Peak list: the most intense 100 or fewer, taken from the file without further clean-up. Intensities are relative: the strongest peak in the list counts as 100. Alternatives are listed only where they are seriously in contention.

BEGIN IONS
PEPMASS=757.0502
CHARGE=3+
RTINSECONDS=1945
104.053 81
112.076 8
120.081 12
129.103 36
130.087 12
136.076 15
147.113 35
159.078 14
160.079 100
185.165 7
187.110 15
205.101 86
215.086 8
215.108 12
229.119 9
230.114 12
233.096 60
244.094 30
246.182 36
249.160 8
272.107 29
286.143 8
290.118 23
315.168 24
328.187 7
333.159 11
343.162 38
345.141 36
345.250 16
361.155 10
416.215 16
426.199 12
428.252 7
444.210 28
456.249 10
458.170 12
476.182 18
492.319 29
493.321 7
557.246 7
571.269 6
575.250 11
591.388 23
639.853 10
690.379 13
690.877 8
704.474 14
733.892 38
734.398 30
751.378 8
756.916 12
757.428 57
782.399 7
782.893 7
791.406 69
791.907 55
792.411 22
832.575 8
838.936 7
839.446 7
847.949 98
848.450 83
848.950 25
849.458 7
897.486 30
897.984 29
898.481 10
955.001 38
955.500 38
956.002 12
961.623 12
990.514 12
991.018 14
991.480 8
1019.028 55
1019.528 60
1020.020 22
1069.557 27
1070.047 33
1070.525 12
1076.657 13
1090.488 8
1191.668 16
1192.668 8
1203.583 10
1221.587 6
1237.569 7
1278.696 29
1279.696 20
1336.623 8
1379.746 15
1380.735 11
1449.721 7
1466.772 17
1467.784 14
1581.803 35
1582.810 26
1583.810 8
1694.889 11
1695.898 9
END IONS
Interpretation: MTGADVIDSTSDDEKIVFVVK
Match confidence: 99%
Other contenders: none found
Formula: C98H161N23O36S
Error: +4.1 ppm
Share of listed intensity explained: 78%
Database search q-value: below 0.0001
Species: Methanococcus maripaludis
Neutral mass: 2268.129 Da
Residues the ladder does not order: D12-E14
Fragment annotation: y15²⁺ = 847.949, a2 = 205.101, y15²⁺ 13C = 848.450, Imm-M = 104.053, y14²⁺ = 791.406, b2 = 233.096, y19²⁺ 13C = 1019.528, y14²⁺ 13C = 791.907, y19²⁺ = 1019.028, y17²⁺ 13C = 955.500, internal GADV = 343.162, y13²⁺ = 733.892, y17²⁺ = 955.001, y2 = 246.182, y1-H2O = 129.103, internal TGAD = 345.141, y14 = 1581.803, y1 = 147.113, internal GAD = 244.094, y16²⁺ = 897.486, y13²⁺ 13C = 734.398, y4 = 492.319, b3-H2O = 272.107, y11 = 1278.696, y16²⁺ 13C = 897.984, y20²⁺ = 1069.557, y14 13C = 1582.810, y15²⁺ 13C2 = 848.950, b3 = 290.118, y5 = 591.388, y19²⁺ 13C2 = 1020.020, y14²⁺ 13C2 = 792.411, y11 13C = 1279.696, b5 = 476.182, y13 = 1466.772, y10 = 1191.668, y3 = 345.250, y12 = 1379.746, y18²⁺ 13C = 991.018, y6 = 704.474, internal TG = 159.078, y13 13C = 1467.784, y12²⁺ = 690.379, Imm-F = 120.081, internal TGA = 230.114, y1-NH3 = 130.087, b5-H2O = 458.170, y18²⁺ = 990.514, y17²⁺ 13C2 = 956.002, b6 = 575.250, y15 = 1694.889, a4 = 333.159, y11²⁺ = 639.853, y16²⁺ 13C2 = 898.481, b4 = 361.155, y15 13C = 1695.898, internal ID = 229.119, y7 = 832.575, internal ADV = 286.143, y10 13C = 1192.668, b2-H2O = 215.086, y12²⁺ 13C = 690.877, parent-NH3³⁺ = 751.378, y14 13C2 = 1583.810, y15-H2O²⁺ = 838.936, internal DVI = 328.187, y14-H2O²⁺ = 782.399, y15²⁺ 13C3 = 849.458, y4 13C = 493.321

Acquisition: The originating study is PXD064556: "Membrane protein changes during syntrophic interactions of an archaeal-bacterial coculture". Species listed for the study: Nitratidesulfovibrio vulgaris str. Hildenborough and Methanococcus maripaludis S2. Conditions of this sample: treatment: monoculture; material: whole cells; medium: CCMA medium, anaerobic, 37 °C; time: stationary phase. The digesting enzyme was trypsin. Note that the data were acquired on Orbitrap Exploris 480 with HCD fragmentation.